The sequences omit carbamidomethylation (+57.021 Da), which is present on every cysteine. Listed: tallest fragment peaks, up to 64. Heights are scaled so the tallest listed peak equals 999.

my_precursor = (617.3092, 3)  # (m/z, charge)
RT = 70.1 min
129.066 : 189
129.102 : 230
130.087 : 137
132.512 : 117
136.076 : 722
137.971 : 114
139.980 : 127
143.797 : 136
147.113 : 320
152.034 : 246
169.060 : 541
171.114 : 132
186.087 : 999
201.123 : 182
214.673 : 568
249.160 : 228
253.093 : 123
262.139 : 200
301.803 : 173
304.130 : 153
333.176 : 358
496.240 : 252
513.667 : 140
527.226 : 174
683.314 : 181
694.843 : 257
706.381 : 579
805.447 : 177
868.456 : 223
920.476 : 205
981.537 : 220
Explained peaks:
- y1, 147.113
- y2, 262.139
- y3, 333.176
- y4, 496.240
- y6, 706.381
- y7, 805.447
- y8, 920.476
- y12^2, 694.843
- b2, 186.087
- y1-18, 129.102
- y1-17, 130.087
- b2-17, 169.060
- internal IS, 201.123
- internal HD, 253.093
- Imm-Y, 136.076
Likeliest peptide: GQYISPFHDVPIYADK
Confidence: 99%
Mods: none
Elemental formula: C87H124N20O25
Calculated mass: 1848.9046 Da
Precursor error: +0.6 ppm
Matched intensity: 63%
Cleavages seen: 9 of 15
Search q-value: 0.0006
Protein match: Inorganic pyrophosphatase (Ppa1, Q9D819)
Taxon: Mus musculus
Observed mass: 1848.906 Da

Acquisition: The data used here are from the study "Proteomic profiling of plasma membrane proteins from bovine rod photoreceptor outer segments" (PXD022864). Organisms in this study: Bos taurus and Mus musculus. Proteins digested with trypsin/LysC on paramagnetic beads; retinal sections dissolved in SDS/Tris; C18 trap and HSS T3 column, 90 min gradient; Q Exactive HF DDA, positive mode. Recorded for this sample: material: retina serial section; section number: 5. Proteolysis: trypsin. Which instrument and fragmentation? Q Exactive HF and HCD.